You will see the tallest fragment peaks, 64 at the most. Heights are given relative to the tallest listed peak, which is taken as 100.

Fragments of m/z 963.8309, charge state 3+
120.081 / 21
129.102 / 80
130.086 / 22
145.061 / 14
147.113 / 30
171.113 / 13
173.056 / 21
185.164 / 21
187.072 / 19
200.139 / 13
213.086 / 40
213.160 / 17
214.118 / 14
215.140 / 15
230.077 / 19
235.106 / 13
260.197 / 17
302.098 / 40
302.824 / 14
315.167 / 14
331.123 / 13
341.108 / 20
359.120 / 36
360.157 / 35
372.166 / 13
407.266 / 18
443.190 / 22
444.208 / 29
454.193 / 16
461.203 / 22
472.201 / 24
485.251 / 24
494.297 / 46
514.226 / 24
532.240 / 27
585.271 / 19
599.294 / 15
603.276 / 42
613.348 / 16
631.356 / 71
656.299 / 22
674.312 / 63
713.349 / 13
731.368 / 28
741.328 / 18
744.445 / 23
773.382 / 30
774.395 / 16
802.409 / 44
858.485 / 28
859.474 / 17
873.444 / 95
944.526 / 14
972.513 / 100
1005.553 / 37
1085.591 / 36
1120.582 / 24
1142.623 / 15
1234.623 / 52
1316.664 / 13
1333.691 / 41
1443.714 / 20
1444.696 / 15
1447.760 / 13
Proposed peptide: KAPDFTAAAVLGN(+0.98)GEIVNDFNLHSFIK (prob. 0.85)
Theoretical neutral mass: 2888.4709 Da | Intensity explained: 76% | Cleavages seen: 19 of 26 | Protein match: Thioredoxin peroxidase (ahpC, B4EU10) | Residues: 7-33
What each peak is:
120.081: F immonium
129.102: y1-H2O
130.086: y1-NH3
145.061: internal GN(+0.98)-CO
147.113: y1
171.113: internal AV
173.056: internal GN(+0.98)
185.164: internal VL-CO
187.072: internal GE
200.139: b2
213.086: internal PD
213.160: internal VL
214.118: internal VN
230.077: internal ND
235.106: internal SF
260.197: y2
302.098: internal N(+0.98)GE
315.167: internal TAAA
359.120: internal GN(+0.98)GE
360.157: internal PDF
372.166: internal HSF
407.266: y3
461.203: internal PDFT
485.251: internal LHSF
494.297: y4
532.240: internal PDFTA
603.276: internal PDFTAA
613.348: y5-H2O
631.356: y5
731.368: b7
744.445: y6
802.409: b8
858.485: y7
873.444: b9
944.526: a10
972.513: b10
1005.553: y8
1085.591: b11
1120.582: y9
1142.623: b12
1234.623: y10
1316.664: y11-NH3
1333.691: y11
1443.714: b15

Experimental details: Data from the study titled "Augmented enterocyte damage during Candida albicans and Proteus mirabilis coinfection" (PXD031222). The study's record names Candida albicans and Proteus mirabilis HI4320. Sample details: strain: HI4320; medium: KBM cell culture medium; treatment: none (unconditioned medium); time: 5 h. The sample was digested using trypsin. Acquisition was done on Q Exactive HF.